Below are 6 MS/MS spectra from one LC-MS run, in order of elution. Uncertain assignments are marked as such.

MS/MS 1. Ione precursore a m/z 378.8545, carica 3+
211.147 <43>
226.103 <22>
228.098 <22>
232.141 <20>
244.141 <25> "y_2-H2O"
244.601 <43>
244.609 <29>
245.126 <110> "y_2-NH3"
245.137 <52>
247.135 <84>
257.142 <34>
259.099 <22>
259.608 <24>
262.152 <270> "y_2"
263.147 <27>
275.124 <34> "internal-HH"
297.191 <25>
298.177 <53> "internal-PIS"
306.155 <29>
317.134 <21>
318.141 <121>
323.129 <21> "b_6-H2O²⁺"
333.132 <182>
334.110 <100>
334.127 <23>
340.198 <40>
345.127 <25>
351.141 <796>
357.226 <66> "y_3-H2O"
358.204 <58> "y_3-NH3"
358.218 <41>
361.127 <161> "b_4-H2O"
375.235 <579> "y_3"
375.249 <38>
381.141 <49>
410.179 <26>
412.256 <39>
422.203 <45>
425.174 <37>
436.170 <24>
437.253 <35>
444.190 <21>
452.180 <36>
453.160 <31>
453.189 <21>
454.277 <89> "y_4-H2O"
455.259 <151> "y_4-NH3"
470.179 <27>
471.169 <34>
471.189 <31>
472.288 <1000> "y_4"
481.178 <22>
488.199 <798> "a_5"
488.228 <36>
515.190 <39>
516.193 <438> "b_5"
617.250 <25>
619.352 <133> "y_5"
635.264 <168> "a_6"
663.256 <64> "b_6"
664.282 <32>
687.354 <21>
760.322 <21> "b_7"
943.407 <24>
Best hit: D[-18.0106]GSHHFPISR
Posterior probability: 25%
Also possible: DGS[-18.0106]HHFPISR - 10%
Precursor neutral mass: 1133.542 Da

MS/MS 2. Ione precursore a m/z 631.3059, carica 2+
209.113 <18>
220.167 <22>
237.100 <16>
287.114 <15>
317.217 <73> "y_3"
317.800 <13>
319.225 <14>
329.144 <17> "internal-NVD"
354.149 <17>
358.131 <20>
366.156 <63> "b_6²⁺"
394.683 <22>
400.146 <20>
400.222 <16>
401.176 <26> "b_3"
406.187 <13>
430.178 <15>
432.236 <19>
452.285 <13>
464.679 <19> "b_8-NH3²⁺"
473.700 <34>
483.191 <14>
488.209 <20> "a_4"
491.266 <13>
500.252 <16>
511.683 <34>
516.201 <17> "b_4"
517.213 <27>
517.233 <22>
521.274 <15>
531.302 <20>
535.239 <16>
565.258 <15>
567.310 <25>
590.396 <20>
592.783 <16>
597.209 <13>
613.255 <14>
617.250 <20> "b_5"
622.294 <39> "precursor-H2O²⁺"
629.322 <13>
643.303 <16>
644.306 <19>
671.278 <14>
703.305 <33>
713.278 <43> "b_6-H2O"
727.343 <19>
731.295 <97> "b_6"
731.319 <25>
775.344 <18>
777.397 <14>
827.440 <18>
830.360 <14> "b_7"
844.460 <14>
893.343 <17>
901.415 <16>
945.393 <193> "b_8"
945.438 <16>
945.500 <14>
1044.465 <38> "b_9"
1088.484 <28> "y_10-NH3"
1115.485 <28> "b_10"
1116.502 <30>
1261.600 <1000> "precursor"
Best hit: RDES[+27.9949]TNVDVAK
Posterior probability: 45%
Also possible: RDEST[+27.9949]NVDVAK - 35%
Precursor neutral mass: 1260.597 Da

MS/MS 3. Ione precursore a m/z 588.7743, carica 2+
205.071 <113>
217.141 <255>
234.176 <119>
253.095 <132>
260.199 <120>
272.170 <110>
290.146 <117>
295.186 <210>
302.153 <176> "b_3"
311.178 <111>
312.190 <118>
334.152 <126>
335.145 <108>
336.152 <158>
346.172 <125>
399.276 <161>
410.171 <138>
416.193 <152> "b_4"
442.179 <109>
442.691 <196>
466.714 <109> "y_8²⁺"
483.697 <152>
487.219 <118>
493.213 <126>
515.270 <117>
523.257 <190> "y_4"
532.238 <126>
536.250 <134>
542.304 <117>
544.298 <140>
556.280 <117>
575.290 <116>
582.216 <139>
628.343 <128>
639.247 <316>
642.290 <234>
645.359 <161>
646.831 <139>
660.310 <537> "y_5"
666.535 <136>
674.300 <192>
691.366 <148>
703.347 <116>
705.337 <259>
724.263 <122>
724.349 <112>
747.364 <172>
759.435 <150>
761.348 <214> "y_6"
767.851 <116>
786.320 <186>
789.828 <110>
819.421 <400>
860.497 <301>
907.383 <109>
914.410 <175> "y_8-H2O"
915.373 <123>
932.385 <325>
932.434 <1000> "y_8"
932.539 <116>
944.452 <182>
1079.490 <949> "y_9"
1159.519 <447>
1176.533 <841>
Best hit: PFGNTHN[+0.9840]NFK
Posterior probability: 80%
Also possible: PFGNTHNN[+0.9840]FK - 10%
Precursor neutral mass: 1175.534 Da

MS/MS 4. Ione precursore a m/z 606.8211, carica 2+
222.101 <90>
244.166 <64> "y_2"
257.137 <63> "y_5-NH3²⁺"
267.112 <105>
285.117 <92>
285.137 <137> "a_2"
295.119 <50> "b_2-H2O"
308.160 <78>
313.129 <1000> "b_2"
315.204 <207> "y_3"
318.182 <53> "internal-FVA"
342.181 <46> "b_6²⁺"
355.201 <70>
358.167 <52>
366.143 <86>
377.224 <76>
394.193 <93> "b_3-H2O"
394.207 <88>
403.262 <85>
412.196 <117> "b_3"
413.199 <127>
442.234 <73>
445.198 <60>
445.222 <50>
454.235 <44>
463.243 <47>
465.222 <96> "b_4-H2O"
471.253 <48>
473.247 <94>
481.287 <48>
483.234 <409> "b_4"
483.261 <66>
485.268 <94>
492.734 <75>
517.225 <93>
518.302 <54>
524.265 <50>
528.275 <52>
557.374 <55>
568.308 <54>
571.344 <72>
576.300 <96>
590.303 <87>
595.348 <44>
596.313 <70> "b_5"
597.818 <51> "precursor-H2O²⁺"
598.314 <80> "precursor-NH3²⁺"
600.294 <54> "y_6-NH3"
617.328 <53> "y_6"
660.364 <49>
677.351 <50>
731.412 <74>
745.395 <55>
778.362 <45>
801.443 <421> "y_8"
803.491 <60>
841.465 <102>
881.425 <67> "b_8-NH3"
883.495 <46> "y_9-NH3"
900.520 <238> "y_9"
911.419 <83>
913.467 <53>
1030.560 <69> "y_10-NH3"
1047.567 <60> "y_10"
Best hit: [+27.9949]-HFVALSTNAPK
Posterior probability: 85%
Formula: C55H85N15O16 | Calculated mass: 1211.6299 Da | Precursor neutral mass: 1211.628 Da

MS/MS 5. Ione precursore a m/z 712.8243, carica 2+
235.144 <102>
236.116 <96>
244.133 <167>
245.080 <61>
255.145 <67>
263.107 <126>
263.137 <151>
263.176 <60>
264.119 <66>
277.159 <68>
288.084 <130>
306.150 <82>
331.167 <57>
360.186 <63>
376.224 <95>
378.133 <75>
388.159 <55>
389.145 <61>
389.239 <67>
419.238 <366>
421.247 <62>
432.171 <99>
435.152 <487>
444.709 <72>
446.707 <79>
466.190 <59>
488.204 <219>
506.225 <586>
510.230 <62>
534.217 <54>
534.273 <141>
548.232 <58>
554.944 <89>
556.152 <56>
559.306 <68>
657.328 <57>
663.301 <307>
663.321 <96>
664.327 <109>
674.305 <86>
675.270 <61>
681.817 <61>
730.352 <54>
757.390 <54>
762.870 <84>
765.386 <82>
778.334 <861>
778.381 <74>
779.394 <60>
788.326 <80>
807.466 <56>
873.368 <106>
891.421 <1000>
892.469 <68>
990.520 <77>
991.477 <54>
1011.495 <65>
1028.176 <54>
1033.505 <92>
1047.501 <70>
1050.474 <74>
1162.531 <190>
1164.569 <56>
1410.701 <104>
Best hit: no reliable match
Precursor neutral mass: 1423.634 Da

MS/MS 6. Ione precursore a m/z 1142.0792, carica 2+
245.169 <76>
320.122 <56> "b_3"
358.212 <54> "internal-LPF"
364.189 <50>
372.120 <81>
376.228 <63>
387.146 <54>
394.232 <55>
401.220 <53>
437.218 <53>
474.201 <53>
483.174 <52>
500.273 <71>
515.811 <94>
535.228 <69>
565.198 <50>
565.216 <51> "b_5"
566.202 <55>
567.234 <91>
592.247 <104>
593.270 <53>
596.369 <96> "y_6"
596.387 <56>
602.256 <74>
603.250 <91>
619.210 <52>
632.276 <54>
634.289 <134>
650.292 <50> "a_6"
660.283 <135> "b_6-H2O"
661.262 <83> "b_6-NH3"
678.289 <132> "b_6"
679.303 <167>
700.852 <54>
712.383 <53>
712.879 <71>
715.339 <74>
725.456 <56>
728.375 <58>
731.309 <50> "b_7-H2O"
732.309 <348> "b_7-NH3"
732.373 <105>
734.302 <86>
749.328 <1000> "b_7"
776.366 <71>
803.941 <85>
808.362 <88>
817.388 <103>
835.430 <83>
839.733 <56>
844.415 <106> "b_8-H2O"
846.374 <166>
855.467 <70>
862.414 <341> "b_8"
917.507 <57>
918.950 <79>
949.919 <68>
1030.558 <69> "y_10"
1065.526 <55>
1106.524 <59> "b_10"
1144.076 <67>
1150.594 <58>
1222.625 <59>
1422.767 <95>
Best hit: N[+0.9840]GFMNLALPFFAFSEPIAAPK
Posterior probability: 80%
Precursor neutral mass: 2282.144 Da

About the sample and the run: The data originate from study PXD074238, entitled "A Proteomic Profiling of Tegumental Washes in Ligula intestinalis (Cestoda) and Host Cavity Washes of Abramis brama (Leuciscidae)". The study characterises the host–parasite interface between Ligula intestinalis plerocercoids and their fish host, the common bream. Proteomes of tegumental washes from the parasite surface and of body cavity washes from infected and uninfected bream were compared, with each sample run in duplicate. The proteins had been digested by trypsin. Data were collected on timsTOF Pro.